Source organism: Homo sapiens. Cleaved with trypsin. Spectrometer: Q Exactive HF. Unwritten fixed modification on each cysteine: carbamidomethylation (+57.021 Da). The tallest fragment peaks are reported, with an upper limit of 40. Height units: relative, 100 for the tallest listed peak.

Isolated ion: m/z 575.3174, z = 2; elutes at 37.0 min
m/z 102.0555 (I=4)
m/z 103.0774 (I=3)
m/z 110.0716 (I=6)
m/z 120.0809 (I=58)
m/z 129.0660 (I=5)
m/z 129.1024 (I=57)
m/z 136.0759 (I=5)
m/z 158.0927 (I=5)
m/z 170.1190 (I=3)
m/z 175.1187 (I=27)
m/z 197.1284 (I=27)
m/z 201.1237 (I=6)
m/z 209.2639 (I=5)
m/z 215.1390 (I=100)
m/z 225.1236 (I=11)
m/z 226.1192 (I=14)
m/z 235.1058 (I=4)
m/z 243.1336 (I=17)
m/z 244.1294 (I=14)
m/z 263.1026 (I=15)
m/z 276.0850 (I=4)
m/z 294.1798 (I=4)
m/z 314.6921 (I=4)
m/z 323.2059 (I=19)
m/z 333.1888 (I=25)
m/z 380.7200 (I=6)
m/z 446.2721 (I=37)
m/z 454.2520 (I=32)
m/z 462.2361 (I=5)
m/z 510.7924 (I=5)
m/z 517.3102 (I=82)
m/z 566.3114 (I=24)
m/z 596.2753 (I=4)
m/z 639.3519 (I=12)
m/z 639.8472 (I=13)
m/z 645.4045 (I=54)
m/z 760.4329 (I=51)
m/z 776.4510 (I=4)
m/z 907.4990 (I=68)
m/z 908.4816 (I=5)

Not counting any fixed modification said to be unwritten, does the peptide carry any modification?
No, none to report.

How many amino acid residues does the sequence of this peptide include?
10 residues long.

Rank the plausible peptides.
EIFDKAISAR (99%)

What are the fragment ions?
a2+	215.1390
y5+	517.3102
y8+	907.4990
imm(F)	120.0809
y6+	645.4045
y7+	760.4329
y4+	446.2721
y8++	454.2520
y1+	175.1187
y3+	333.1888
precursor-H2O++	566.3114
y6++	323.2059
b2+	243.1336
FD internal	263.1026
DK internal	244.1294
b2-H2O+	225.1236
IS internal	201.1237
y7++	380.7200
y1-NH3+	158.0927
y9++	510.7924
FDKA internal	462.2361
a1+	102.0555
y6-NH3++	314.6921
FD-CO internal	235.1058

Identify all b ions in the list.
b2.

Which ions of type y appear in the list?
y1, y3, y4, y5, y6, y7, y8 and y9.